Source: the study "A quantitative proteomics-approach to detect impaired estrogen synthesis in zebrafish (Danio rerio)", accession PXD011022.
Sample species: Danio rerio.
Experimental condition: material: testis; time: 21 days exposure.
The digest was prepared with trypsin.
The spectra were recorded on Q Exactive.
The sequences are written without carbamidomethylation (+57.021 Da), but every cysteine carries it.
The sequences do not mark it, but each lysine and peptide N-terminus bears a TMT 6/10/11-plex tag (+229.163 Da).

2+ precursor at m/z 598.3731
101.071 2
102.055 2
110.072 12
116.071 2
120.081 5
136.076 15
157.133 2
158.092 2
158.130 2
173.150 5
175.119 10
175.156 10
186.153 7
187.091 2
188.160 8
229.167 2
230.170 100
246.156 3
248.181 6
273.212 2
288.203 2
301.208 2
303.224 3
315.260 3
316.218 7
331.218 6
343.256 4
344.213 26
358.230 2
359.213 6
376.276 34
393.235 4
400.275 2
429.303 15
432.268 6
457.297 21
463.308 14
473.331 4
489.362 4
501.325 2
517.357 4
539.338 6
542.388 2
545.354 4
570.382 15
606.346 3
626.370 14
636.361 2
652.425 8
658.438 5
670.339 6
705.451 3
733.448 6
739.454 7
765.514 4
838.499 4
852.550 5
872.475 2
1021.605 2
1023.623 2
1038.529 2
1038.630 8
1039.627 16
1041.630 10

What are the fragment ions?
imm. Y at 136.076, intact tag at 230.170, a2 at 316.218, b2 at 344.213, y1 at 376.276, a3 at 429.303, b3 at 457.297, y2 at 463.308, a4 at 542.388, b4 at 570.382, y3 at 626.370, a5 at 705.451, b5 at 733.448, y4 at 739.454

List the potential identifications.
GGLLYSK (confident)

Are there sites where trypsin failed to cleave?
No missed cleavages.

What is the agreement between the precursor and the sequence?
The calculated value is m/z 598.3762, and the resulting error is -5.1 ppm.

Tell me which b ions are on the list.
b2, b3, b4 and b5.

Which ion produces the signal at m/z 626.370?
The ion at m/z 626.370 is y3, corresponding to the last 3 residues (YSK), charge 1+.